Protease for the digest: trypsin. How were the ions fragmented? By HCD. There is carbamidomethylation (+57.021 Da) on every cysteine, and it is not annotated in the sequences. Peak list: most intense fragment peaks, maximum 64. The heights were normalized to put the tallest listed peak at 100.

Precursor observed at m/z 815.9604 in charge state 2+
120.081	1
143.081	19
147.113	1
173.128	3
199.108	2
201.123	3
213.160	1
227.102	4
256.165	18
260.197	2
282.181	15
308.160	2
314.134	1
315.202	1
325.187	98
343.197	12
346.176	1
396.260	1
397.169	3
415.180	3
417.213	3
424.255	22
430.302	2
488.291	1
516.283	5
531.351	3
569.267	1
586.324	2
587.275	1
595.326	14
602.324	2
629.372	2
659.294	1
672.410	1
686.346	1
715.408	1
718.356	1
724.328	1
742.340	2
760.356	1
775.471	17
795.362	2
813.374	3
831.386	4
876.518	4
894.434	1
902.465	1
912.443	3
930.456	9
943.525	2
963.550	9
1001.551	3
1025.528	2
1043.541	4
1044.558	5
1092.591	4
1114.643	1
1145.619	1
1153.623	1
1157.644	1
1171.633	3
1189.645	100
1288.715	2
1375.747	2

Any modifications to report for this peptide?
Yes. Present: carbamylation on the N-terminus.

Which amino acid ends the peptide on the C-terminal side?
K (lysine).

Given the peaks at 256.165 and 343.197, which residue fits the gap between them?
Gap 87.032: serine (S), residue mass 87.032.

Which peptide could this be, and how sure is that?
[Carbamyl]-VLSVPESTPFTAVLK
Reliability: 0.99

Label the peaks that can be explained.
  120.081 imm F
  143.081 b1
  147.113 y1
  173.128 internal LS-CO
  199.108 internal TP
  201.123 internal LS
  213.160 internal VL
  227.102 internal PE
  256.165 b2
  260.197 y2
  314.134 internal PES
  315.202 a3
  325.187 b3-H2O
  343.197 b3
  346.176 internal TPF
  415.180 internal PEST
  417.213 internal PFTA
  424.255 b4-H2O
  430.302 y4
  516.283 internal PFTAV
  531.351 y5
  586.324 y11-H2O^2
  595.326 y11^2
  775.471 y7
  876.518 y8
  963.550 y9
  1092.591 y10
  1171.633 y11-H2O
  1189.645 y11
  1288.715 y12
  1375.747 y13

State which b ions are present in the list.
b1, b2 and b3.